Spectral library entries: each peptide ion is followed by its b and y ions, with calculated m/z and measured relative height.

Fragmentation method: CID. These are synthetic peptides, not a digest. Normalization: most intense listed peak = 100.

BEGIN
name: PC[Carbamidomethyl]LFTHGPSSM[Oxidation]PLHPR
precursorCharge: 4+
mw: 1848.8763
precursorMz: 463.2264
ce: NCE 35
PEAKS
136.589|1% y2 2+, 175.119|12% y1, 205.119|4% y3 2+, 207.127|1% y5 3+
256.139|2% y6 3+, 258.091|22% b2, 272.172|43% y2, 285.150|4% y7 3+
310.187|21% y5 2+, 314.160|8% y8 3+, 346.511|18% y9 3+, 365.519|16% y10 3+
371.175|17% b3, 378.679|55% b6 2+, 407.189|63% b7 2+, 409.231|84% y3
411.205|22% y11 3+, 427.221|20% y7 2+, 455.716|6% b8 2+, 470.737|13% y8 2+
493.910|22% y13 3+, 499.232|10% b9 2+, 518.243|5% b4, 519.263|63% y9 2+
522.315|12% y4, 526.911|21% b14 3+, 531.605|72% y14 3+, 542.748|14% b10 2+
547.774|84% y10 2+, 559.262|12% b15 3+, 584.948|100% y15 3+, 616.265|81% b11 2+
616.304|81% y11 2+, 619.291|65% b5, 619.367|65% y5, 664.792|7% b12 2+
666.828|9% y12 2+, 721.334|11% b13 2+, 740.362|12% y13 2+, 756.350|9% b6
766.403|4% y6, 789.863|1% b14 2+, 813.371|3% b7, 838.390|1% b15 2+
853.435|3% y7, 910.424|1% b8, 940.467|1% y8, 997.456|1% b9
1084.488|1% b10
END

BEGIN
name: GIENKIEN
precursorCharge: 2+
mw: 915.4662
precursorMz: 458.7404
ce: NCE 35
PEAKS
133.061|11% y1, 171.113|28% b2, 252.145|1% y4 2+, 262.103|13% y2
300.155|7% b3, 309.166|1% y5 2+, 328.192|1% b6 2+, 373.688|21% y6 2+
375.187|9% y3, 392.714|7% b7 2+, 414.198|6% b4, 430.230|4% y7 2+
503.282|6% y4, 542.293|9% b5, 617.325|35% y5, 655.377|32% b6
746.368|100% y6, 784.420|81% b7
END

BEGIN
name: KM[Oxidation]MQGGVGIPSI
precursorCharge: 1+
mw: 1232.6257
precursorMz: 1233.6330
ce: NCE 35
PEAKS
407.178|1% b3, 429.271|1% y4, 486.292|1% y5, 535.237|1% b4
585.361|1% y6, 592.258|1% b5, 642.382|1% y7, 649.280|1% b6
699.404|1% y8, 748.348|11% b7, 805.370|4% b8, 827.462|1% y9
918.454|100% b9, 958.503|1% y10, 1015.506|1% b10, 1102.538|6% b11
1105.538|2% y11
END

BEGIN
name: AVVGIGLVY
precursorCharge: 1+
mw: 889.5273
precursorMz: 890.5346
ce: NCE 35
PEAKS
270.181|1% b3, 281.150|1% y2, 327.203|2% b4, 394.234|1% y3
440.287|13% b5, 451.255|1% y4, 497.308|7% b6, 564.339|2% y5
610.392|43% b7, 621.361|8% y6, 709.461|100% b8, 720.429|8% y7
819.497|1% y8
END

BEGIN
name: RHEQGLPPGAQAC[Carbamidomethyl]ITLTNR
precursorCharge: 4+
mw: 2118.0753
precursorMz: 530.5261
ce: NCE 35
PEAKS
175.119|3% y1, 184.428|1% b4 3+, 203.435|1% b5 3+, 212.109|1% b3 2+
241.130|1% b6 3+, 252.150|3% y4 2+, 273.480|1% b7 3+, 276.138|3% b4 2+
289.162|15% y2, 294.167|2% b2, 302.674|9% y5 2+, 304.649|3% b5 2+
324.839|2% b9 3+, 348.518|15% b10 3+, 359.216|10% y6 2+, 361.191|25% b6 2+
390.210|52% y3, 391.204|27% b11 3+, 409.717|9% b7 2+, 414.883|75% b12 3+
423.210|6% b3, 439.232|19% y7 2+, 458.243|8% b8 2+, 468.226|35% b13 3+
474.750|21% y8 2+, 486.754|19% b9 2+, 503.294|51% y4, 505.921|25% b14 3+
522.273|100% b10 2+, 538.779|4% y9 2+, 539.604|37% b15 3+, 551.268|5% b4
574.298|6% y10 2+, 586.302|39% b11 2+, 604.341|78% y5, 608.290|13% b5
610.981|57% b17 3+, 621.821|40% b12 2+, 699.862|13% y13 2+, 701.836|78% b13 2+
717.425|27% y6, 721.374|35% b6, 756.404|2% y14 2+, 758.378|42% b14 2+
808.902|11% b15 2+, 818.427|1% b7, 848.944|1% y16 2+, 865.444|2% b16 2+
877.456|14% y7, 913.465|2% y17 2+, 915.480|1% b8, 948.493|5% y8
972.501|1% b9, 972.989|1% b18 2+, 1076.552|1% y9, 1242.634|1% b12
END

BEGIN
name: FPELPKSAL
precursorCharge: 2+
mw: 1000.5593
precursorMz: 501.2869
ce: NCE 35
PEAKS
203.139|1% y2, 245.128|11% b2, 258.163|3% y5 2+, 290.171|1% y3
374.171|10% b3, 379.226|1% y7 2+, 400.221|1% b7 2+, 418.266|2% y4
427.753|100% y8 2+, 435.740|9% b8 2+, 487.255|16% b4, 515.319|35% y5
584.308|1% b5, 628.403|14% y6, 712.403|4% b6, 757.445|24% y7
799.435|1% b7, 854.498|4% y8, 870.472|5% b8
END

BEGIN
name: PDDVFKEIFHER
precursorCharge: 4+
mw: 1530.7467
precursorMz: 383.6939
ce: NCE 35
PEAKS
152.584|1% y2 2+, 175.119|16% y1, 213.087|10% b2, 221.114|21% y3 2+
234.462|2% y5 3+, 277.477|3% y6 3+, 294.648|15% y4 2+, 304.162|35% y2
320.175|7% y7 3+, 328.114|55% b3, 351.190|15% y5 2+, 351.676|15% b6 2+
369.198|20% y8 3+, 402.221|100% y9 3+, 410.205|12% b10 3+, 415.711|23% y6 2+
416.198|23% b7 2+, 427.182|23% b4, 441.220|66% y3, 453.219|13% b11 3+
472.740|24% b8 2+, 478.905|96% y11 3+, 479.759|62% y7 2+, 546.274|12% b9 2+
553.293|43% y8 2+, 574.251|10% b5, 588.289|18% y4, 602.827|7% y9 2+
614.803|2% b10 2+, 660.341|1% y10 2+, 679.325|1% b11 2+, 701.373|6% y5
702.346|4% b6, 830.416|6% y6, 831.388|6% b7, 944.472|1% b8
1091.541|1% b9
END

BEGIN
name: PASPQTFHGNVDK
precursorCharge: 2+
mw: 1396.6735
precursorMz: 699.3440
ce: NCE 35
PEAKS
256.129|14% b3, 262.140|6% y2, 353.182|2% b4, 361.208|3% y3
433.711|1% b8 2+, 459.227|31% y8 2+, 462.222|2% b9 2+, 475.251|2% y4
481.241|6% b5, 519.244|8% b10 2+, 523.257|5% y9 2+, 532.273|20% y5
568.778|6% b11 2+, 571.783|65% y10 2+, 582.288|8% b6, 615.299|100% y11 2+
626.291|41% b12 2+, 650.818|30% y12 2+, 669.331|39% y6, 729.357|6% b7
816.400|16% y7, 866.416|17% b8, 917.448|19% y8, 923.437|9% b9
1037.480|6% b10, 1045.506|3% y9, 1136.548|14% b11, 1142.559|41% y10
1229.591|6% y11, 1251.575|17% b12, 1300.628|1% y12
END

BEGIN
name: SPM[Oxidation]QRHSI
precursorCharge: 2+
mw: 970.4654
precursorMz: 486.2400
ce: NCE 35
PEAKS
185.092|2% b2, 219.134|11% y2, 320.680|2% y5 2+, 332.127|3% b3
356.193|11% y3, 377.177|30% b6 2+, 394.198|30% y6 2+, 420.693|100% b7 2+
442.724|27% y7 2+, 460.186|5% b4, 512.294|5% y4, 616.287|11% b5
640.353|9% y5, 753.346|20% b6, 787.388|7% y6, 884.441|1% y7
END

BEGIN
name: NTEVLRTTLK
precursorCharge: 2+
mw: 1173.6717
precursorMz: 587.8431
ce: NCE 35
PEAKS
216.098|38% b2, 260.197|16% y2, 345.140|21% b3, 357.201|3% b6 2+
361.245|7% y3, 366.242|1% y6 2+, 407.725|2% b7 2+, 415.777|12% y7 2+
444.209|18% b4, 458.248|5% b8 2+, 462.292|19% y4, 480.298|26% y8 2+
514.790|3% b9 2+, 530.822|59% y9 2+, 557.293|31% b5, 618.393|41% y5
713.394|35% b6, 731.477|79% y6, 814.442|15% b7, 830.546|73% y7
915.489|53% b8, 959.588|59% y8, 1028.573|100% b9, 1060.636|1% y9
END

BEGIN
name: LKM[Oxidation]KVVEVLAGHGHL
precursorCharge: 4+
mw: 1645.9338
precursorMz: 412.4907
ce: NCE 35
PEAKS
132.102|7% y1, 155.085|1% y4 3+, 163.595|1% y3 2+, 173.110|1% b4 3+
195.114|5% b3 2+, 206.133|1% b5 3+, 232.124|16% y4 2+, 235.466|1% y7 3+
239.156|1% b6 3+, 242.186|10% b2, 259.162|5% b4 2+, 260.635|11% y5 2+
269.161|4% y2, 282.170|1% b7 3+, 296.154|15% y6 2+, 308.696|28% b5 2+
311.503|2% y9 3+, 315.193|1% b8 3+, 326.182|23% y3, 344.526|19% y10 3+
352.696|22% y7 2+, 352.888|22% b9 3+, 358.230|28% b6 2+, 376.567|2% b10 3+
377.549|9% y11 3+, 389.222|7% b3, 402.230|28% y8 2+, 420.247|3% y12 3+
422.752|9% b7 2+, 441.260|10% b12 3+, 460.267|9% b13 3+, 463.241|17% y4
466.751|25% y9 2+, 469.259|93% y13 3+, 472.286|47% b8 2+, 505.954|100% b14 3+
511.957|70% y14 3+, 516.285|50% y10 2+, 517.317|18% b4, 520.263|35% y5
528.828|36% b9 2+, 564.346|8% b10 2+, 565.819|9% y11 2+, 591.300|39% y6
616.385|6% b5, 629.867|1% y12 2+, 661.387|2% b12 2+, 689.897|6% b13 2+
703.385|4% y13 2+, 704.384|15% y7, 715.453|4% b6, 758.427|1% b14 2+
767.432|1% y14 2+, 803.452|4% y8, 844.496|2% b7, 932.495|1% y9
943.565|2% b8, 1056.649|1% b9, 1127.686|1% b10
END